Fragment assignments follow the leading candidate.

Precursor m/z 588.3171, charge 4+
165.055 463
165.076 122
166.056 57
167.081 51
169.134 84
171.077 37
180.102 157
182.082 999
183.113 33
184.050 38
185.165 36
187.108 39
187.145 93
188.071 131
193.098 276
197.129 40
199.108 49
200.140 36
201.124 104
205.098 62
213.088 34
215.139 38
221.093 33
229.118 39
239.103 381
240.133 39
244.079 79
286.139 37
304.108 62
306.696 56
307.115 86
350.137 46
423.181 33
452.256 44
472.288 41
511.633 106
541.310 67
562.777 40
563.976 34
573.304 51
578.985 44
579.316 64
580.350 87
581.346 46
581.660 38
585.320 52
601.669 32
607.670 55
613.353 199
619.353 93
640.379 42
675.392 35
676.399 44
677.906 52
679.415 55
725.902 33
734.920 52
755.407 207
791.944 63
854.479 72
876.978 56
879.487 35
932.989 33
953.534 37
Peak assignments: 182.082: y1+ +Y; 239.103: y2+ +G; 229.118: b2+ +DL; 286.139: b3+ +G; 613.353: b11++; 734.920: b13++ +KD; 791.944: b14++ +N; 221.093: y2-H2O+; 350.137: y3-H2O+; 725.902: b13-H2O++; 876.978: b16-H2O++; 201.124: a2+
Putative IDs:
- DLGRAKRVTIDKDNSTIVEGY - high, 90%
Mods: none
Molecular formula: C100H168N30O35
Mass error: +4.4 ppm
From protein: Chaperonin GroEL (groEL, A0A0K2G9S5)
Residues: 315-335
Taxon: Nitrospira moscoviensis
Measured neutral mass: 2349.239 Da
Termini: one end was not made by the enzyme

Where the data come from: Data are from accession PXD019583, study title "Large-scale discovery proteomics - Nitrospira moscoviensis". This one is from Nitrospira moscoviensis. Recorded for this sample: strain: M-1; genome: NZ_CP011801.1; material: cells; medium: NOB mineral salts medium with nitrite; setting: membrane bioreactor, steady state; extract: membrane protein fraction (DDM solubilised). The digest was prepared with chymotrypsin. Data were collected on Q Exactive.